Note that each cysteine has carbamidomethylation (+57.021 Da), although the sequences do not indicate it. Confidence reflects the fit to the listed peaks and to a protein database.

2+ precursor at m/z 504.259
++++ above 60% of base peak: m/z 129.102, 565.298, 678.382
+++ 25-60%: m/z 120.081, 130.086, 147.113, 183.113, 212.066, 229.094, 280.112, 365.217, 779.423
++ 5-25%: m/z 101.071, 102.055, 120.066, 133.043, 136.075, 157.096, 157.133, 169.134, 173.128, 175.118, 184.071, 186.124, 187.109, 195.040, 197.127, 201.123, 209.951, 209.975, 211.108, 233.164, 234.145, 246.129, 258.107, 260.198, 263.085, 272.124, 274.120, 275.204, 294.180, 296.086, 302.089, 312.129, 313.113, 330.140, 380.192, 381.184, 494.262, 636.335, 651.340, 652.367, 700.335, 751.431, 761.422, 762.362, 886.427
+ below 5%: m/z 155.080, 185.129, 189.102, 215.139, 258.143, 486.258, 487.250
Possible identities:
1. NNTIAEAFK (99%)
Modified residues: none
Calculated mass: 1006.5084 Da
Share of listed intensity explained: 58%
Bonds covered: 7 of 8
Protein: Peptide transporter (BSQ50_11795, A0A3Q8D0C0)
Protein's organism: Liquorilactobacillus nagelii
Measured neutral mass: 1006.503 Da
Order not fixed by the main ion series: none
Interpreted peaks: y5 = 565.30, y1-H2O = 129.10, y6 = 678.38, y7 = 779.42, b2 = 229.09, y1 = 147.11, imm F = 120.08, b2-NH3 = 212.07, y3 = 365.22, y1-NH3 = 130.09, y2 = 294.18, b3-H2O = 312.13, internal-AEA = 272.12, y4 = 494.26, imm E = 102.06, internal-TI-H2O = 197.13, b3 = 330.14, internal-IA-CO = 157.13, b3-NH3 = 313.11, y7-H2O = 761.42, internal-TI = 215.14, internal-IA = 185.13

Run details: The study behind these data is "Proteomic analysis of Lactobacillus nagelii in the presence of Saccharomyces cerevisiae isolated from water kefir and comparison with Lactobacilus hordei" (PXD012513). Label-free proteomics of water kefir lactic acid bacteria (Lactobacillus nagelii and Lactobacillus hordei) grown alone or in co-culture with Saccharomyces cerevisiae, to predict metabolic exchange between bacteria and yeast. Cultures were grown in water kefir medium for 10 h in triplicate; this dataset holds a single-culture L. hordei run. Digest: trypsin. The instrument in this experiment was Q Exactive HF; ions were fragmented by HCD.